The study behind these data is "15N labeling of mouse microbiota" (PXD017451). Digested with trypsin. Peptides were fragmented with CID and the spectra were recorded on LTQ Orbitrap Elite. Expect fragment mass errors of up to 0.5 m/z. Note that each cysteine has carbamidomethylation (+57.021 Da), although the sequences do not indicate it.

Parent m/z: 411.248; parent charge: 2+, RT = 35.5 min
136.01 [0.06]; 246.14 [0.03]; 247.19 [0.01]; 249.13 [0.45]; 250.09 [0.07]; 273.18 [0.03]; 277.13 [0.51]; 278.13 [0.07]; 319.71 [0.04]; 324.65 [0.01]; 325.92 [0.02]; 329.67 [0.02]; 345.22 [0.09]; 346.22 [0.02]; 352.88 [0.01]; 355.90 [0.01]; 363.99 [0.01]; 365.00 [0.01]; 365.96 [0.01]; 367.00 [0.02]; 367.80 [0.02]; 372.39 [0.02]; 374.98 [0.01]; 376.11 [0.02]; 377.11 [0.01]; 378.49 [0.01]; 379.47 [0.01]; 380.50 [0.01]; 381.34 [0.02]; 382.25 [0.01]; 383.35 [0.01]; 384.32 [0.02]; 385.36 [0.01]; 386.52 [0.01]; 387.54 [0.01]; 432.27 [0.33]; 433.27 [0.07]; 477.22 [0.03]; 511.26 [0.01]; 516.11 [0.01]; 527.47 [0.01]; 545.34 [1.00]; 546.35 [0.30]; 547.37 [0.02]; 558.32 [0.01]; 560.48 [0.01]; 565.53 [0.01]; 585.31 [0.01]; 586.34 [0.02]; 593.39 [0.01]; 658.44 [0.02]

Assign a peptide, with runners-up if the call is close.
YLISVAR (prob. 99%)

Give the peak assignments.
[(246.14, "y2+"), (249.13, "a2+"), (273.18, "y5++"), (277.13, "b2+"), (345.22, "y3+"), (432.27, "y4+"), (433.27, "y4+ iso1"), (477.22, "b4+"), (545.34, "y5+"), (546.35, "y5+ iso1"), (658.44, "y6+")]

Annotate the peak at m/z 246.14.
At m/z 246.14: y2+, corresponding to the last 2 residues (AR), charge 1+.

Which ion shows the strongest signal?
That's y5+ at m/z 545.34, in other words the last 5 residues (ISVAR), charge 1+.